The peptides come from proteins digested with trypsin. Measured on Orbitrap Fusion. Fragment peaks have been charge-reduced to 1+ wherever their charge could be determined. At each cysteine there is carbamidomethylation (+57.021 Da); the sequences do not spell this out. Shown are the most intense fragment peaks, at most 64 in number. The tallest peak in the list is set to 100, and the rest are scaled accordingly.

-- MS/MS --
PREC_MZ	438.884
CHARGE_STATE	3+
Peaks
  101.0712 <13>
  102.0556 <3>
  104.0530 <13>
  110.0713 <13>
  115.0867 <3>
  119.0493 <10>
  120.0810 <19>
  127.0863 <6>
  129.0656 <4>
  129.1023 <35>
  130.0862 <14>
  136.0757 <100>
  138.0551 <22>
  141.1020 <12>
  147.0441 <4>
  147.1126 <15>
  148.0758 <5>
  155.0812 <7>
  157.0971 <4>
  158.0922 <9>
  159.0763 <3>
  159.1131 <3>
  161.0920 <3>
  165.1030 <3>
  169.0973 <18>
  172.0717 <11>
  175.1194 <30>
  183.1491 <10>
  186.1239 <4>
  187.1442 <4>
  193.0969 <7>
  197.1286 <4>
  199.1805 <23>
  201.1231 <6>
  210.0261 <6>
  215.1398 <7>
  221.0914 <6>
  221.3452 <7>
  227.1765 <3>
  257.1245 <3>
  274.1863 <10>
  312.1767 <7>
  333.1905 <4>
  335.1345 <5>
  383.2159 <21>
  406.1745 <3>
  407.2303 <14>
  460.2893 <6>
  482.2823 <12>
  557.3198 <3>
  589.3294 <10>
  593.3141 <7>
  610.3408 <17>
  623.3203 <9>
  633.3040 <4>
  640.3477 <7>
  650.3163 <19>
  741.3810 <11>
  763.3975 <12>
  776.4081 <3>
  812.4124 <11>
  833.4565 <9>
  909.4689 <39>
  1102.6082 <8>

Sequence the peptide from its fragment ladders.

The precursor ion (m/z 438.884, charge 3+) has a neutral mass of 1313.630 Da.

The y series goes from the C-terminus, and its starting value is water plus a proton (19.018):
y1 175.1194: +156.1016 = R
y2 312.1767: +137.0573 = H
y3 383.2159: +71.0392 = A
y4 482.2823: +99.0664 = V
y5 610.3408: +128.0585 = Q
y6 741.3810: +131.0402 = M
y7 812.4124: +71.0314 = A
y8 909.4689: +97.0565 = P
From: last y ion; to: whole peptide (MH+); difference: 405.17 = a gap that this step does not resolve

We read the b series from the N-terminus, starting from a proton (1.007):
b2 221.0914: +220.0841 = a gap that may be G + Y (this step gives no order)
b3 335.1345: +114.0431 = N
b4 406.1745: +71.0400 = A

These steps get as far as [220.0841 Da]NAPAMQVAHR, leaving the gaps open.

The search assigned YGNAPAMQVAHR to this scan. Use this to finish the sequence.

The gap of 220.0841 is YG, calculated 220.085.
The whole peptide comes to 1313.630 Da, against 1313.630 measured.

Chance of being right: 99%
Marked peaks: {"136.0757": "immonium Y", "909.4689": "y8", "175.1194": "y1", "383.2159": "y3", "169.0973": "int(AP)", "610.3408": "y5", "101.0712": "immonium Q", "104.0530": "immonium M", "110.0713": "immonium H", "141.1020": "int(AP-28)", "482.2823": "y4", "172.0717": "int(GN)", "741.3810": "y6", "812.4124": "y7", "158.0922": "y1-17", "593.3141": "y5-17", "193.0969": "a2", "312.1767": "y2", "221.0914": "b2", "335.1345": "b3", "406.1745": "b4"}